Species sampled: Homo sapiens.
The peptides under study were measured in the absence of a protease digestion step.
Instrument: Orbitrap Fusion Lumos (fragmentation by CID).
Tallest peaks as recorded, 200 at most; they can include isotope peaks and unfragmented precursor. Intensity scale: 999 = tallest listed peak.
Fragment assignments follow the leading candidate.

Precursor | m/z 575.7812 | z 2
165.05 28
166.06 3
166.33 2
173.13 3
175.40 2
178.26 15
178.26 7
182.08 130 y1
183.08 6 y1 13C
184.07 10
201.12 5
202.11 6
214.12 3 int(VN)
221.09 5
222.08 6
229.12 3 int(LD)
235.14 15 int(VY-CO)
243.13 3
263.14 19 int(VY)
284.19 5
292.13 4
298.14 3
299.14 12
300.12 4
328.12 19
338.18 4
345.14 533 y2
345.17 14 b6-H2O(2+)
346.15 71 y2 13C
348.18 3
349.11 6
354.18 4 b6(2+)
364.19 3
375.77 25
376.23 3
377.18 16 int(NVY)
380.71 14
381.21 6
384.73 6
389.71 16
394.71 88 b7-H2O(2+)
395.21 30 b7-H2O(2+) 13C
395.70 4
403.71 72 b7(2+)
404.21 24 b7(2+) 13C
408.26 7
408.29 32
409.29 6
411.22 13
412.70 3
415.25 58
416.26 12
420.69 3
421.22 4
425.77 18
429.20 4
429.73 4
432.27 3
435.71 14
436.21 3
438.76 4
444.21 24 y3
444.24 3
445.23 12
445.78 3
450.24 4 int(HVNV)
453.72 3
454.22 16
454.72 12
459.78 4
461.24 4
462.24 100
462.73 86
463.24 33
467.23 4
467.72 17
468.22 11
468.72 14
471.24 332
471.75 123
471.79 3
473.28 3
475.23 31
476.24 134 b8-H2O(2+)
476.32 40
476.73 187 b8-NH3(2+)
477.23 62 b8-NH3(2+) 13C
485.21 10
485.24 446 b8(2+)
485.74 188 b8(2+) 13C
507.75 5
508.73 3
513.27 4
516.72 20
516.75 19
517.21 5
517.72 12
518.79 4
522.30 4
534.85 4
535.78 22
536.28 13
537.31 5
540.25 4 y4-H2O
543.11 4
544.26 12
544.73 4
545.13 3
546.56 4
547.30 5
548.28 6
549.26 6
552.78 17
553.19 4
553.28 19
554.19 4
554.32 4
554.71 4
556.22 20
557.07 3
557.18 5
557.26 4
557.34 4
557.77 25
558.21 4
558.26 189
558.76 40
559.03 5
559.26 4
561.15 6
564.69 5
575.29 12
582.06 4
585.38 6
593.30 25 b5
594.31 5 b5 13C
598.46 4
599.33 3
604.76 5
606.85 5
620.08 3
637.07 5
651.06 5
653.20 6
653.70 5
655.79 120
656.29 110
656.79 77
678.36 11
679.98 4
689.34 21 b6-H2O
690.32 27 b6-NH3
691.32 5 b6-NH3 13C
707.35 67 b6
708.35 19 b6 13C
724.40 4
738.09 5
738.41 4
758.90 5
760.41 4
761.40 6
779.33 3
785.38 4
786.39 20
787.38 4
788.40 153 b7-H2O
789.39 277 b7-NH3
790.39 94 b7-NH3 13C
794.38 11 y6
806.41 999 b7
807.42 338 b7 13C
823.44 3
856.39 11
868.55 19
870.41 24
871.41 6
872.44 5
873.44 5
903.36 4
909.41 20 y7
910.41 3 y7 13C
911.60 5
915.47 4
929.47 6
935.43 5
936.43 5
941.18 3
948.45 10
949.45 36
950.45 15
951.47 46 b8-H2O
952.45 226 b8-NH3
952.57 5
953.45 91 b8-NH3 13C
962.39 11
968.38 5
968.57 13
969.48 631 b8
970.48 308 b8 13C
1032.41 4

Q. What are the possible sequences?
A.
1. QLDHVNVYY: 0.99
Likely co-fragmented peptide: TVYPKPEEW, 2+, precursor 574.78. Ions: b2 201.12, b3 364.19, b4 461.24, y6 785.38, y7 948.45